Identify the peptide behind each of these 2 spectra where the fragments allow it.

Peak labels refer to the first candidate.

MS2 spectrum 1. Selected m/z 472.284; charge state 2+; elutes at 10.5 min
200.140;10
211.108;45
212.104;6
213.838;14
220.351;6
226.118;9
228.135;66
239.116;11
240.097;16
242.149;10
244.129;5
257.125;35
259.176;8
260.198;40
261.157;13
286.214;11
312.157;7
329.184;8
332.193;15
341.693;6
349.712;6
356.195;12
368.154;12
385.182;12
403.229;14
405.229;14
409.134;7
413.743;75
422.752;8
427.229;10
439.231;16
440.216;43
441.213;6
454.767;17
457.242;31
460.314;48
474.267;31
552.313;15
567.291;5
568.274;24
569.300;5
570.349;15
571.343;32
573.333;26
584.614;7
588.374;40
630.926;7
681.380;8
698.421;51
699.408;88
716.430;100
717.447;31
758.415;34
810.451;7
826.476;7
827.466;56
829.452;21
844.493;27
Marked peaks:
200.140: a2
211.108: b2-NH3
228.135: b2
257.125: internal QQ
260.198: y2
329.184: internal QK[Lactyl]
356.195: b3
385.182: internal QQQ
422.752: y6²⁺
457.242: internal QQK[Lactyl]
460.314: y3
571.343: y4-NH3
588.374: y4
699.408: y5-NH3
716.430: y5
827.466: y6-NH3
844.493: y6
Matches:
#1 VQQQK[Lactyl]LK, probability 0.75

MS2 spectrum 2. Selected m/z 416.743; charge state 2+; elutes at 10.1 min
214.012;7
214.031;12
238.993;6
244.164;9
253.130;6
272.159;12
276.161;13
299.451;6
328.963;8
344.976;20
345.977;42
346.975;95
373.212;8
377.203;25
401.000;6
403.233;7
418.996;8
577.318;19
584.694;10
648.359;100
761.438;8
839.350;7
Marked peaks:
276.161: y2
373.212: internal AK[Lactyl]T
377.203: y3
577.318: y4
648.359: y5
761.438: y6
Matches:
#1 ALAK[Lactyl]TEK, probability 0.75

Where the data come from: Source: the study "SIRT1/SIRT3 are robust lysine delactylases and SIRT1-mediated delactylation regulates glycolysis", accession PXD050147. Sampled organism(s): Homo sapiens. The study asks whether the sirtuins SIRT1 and SIRT3 remove lysine lactylation (Kla) and which proteins they target. Proteins from wild-type, SIRT1 knockout and SIRT3 knockout HepG2 cells were digested, and lactylated or acetylated peptides were enriched with pan-specific antibodies and quantified. The enzyme used for digestion was trypsin. Instrument: Q Exactive HF (fragmentation by HCD).